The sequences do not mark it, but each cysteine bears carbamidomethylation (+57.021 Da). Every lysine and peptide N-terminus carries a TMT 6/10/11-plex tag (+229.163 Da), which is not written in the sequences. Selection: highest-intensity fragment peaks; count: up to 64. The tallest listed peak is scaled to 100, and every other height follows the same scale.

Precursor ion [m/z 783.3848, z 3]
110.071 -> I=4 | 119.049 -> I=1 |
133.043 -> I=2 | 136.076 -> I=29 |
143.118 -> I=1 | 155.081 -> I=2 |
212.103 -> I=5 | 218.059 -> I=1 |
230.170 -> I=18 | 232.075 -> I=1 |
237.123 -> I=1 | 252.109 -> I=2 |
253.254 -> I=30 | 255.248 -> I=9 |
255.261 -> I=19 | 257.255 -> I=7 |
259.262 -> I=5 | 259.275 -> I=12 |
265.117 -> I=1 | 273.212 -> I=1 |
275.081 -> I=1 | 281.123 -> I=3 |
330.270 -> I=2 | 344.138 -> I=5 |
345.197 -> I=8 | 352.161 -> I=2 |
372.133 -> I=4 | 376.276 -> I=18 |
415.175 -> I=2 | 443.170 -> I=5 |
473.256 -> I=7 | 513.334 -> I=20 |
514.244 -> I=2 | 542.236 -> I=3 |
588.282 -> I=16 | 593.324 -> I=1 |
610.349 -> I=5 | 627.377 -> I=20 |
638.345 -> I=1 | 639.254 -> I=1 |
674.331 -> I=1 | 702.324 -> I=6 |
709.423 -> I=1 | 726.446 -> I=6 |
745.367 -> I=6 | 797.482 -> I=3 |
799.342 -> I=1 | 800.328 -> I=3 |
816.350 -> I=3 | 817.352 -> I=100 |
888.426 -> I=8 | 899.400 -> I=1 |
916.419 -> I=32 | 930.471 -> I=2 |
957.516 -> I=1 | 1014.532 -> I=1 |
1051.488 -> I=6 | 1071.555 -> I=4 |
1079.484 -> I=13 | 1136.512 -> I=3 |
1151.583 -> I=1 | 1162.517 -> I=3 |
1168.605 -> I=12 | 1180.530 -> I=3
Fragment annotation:
376.28	y1
513.33	y2
627.38	y3
726.45	y4
797.48	y5
957.52	y6
1014.53	y7
1071.56	y8
1168.61	y9
345.20	b1
473.26	b2
588.28	b3
702.32	b4
817.35	b5
916.42	b6
1079.48	b7
1180.53	b8
610.35	y3-NH3
709.42	y4-NH3
1151.58	y9-NH3
799.34	b5-H2O
800.33	b5-NH3
899.40	b6-NH3
1162.52	b8-H2O
674.33	a4
888.43	a6
1051.49	a7
155.08	internal-PG
212.10	internal-PGG
218.06	internal-GC
232.08	internal-CA
237.12	internal-YT-CO
252.11	internal-NH
265.12	internal-YT
275.08	internal-GGC
372.13	internal-PGGC
443.17	internal-PGGCA
542.24	internal-PGGCAV
110.07	immonium H
133.04	immonium C(cam)
136.08	immonium Y
230.17	tag ion
Suggested sequence: DQDNDVYTPGGCAVNHK - high, 99%
Molecular formula: C93[13C]8H156N26[15N]2O34S; Monoisotopic mass: 2347.1269 Da; Precursor mass error: +2.4 ppm; Bond coverage: 16 of 16; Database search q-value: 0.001; Protein match: Fibrinogen-related protein 2 (FREP2, E6ZCD4); Location: 174-190; Species: Mytilus galloprovincialis; Order not shown by the fragments: none

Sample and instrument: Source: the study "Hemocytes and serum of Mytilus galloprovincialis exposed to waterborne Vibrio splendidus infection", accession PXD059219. Origin (species): Mytilus galloprovincialis. Recorded for this sample: run type: fraction series; material: hemocytes; tmt mix: 5 control and 5 Vibrio splendidus infected pools; fraction: high pH fraction 3. Proteins were subjected to digestion with trypsin. Recorded on LTQ Orbitrap Elite.